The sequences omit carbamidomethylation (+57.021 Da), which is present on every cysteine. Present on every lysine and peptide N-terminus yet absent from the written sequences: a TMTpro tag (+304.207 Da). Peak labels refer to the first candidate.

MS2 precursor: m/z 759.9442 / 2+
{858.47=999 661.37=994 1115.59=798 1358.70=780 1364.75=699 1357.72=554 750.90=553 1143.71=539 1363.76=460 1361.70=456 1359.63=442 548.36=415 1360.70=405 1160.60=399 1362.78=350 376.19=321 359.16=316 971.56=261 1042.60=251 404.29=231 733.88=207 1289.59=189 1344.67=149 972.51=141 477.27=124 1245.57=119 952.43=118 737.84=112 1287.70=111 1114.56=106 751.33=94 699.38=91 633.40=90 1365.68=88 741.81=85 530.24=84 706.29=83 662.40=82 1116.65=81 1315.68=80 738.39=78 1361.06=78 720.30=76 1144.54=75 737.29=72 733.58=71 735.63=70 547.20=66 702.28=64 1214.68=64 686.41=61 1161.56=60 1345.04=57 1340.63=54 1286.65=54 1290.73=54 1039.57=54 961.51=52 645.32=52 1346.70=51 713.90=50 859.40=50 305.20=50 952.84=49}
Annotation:
858.47  y8+
661.37  b4+
750.90  precursor-H2O++
1143.71  y11+
548.36  b3+
1160.60  b9+
376.19  b1+
359.16  y3+
971.56  y9+
1042.60  y10+
1344.67  b11+
972.51  y9+ isotope
477.27  b2+
633.40  a4+
530.24  b3-H2O+
662.40  b4+ isotope
1144.54  y11+ isotope
1214.68  b10-NH3+
1161.56  b9+ isotope
859.40  y8+ isotope
ID: ATAIPSVTDALR, 99%
Chemical formula: C60[13C]7H116N16[15N]2O21 | Mass error: +0.0 ppm | Protein match: Uncharacterized protein (KY5_2182, A0A291Q5X8) | Position in protein: 8-19 | Measured neutral mass: 1517.874 Da | Order not shown by the fragments: P5-D9, A10-L11

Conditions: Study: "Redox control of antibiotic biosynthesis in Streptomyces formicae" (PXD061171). The sample material stems from Streptomyces formicae. The sample: material: whole-cell biomass; medium: SFM agar; time: 5 days growth. Digest: trypsin. Mass spectrometer Orbitrap Eclipse, fragmentation CID. MS2 resolution: low (0.5 m/z tolerance).